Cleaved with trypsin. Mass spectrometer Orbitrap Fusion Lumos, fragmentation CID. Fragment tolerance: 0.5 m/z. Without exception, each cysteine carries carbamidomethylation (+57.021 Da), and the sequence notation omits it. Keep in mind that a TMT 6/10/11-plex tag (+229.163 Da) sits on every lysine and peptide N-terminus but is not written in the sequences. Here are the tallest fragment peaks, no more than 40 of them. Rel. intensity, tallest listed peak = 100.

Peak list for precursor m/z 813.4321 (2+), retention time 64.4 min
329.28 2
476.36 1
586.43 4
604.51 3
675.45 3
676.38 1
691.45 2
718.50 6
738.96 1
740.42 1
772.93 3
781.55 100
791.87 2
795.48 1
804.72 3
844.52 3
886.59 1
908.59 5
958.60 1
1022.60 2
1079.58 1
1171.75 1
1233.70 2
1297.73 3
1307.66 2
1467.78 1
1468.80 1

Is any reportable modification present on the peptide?
Yes (oxidation on M9).

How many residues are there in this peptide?
10 amino acid residues.

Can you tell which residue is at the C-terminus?
The residue is lysine (K).

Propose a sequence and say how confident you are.
VFQNPAGCM[+15.9949]K
Confidence: 99%

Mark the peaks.
329.28 b1 | 476.36 b2 | 586.43 b3-H2O | 604.51 b3 | 718.50 b4 | 740.42 y4 | 804.72 precursor-H2O^2 | 886.59 b6 | 908.59 y6 | 1297.73 y9

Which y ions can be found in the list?
y4, y6 and y9.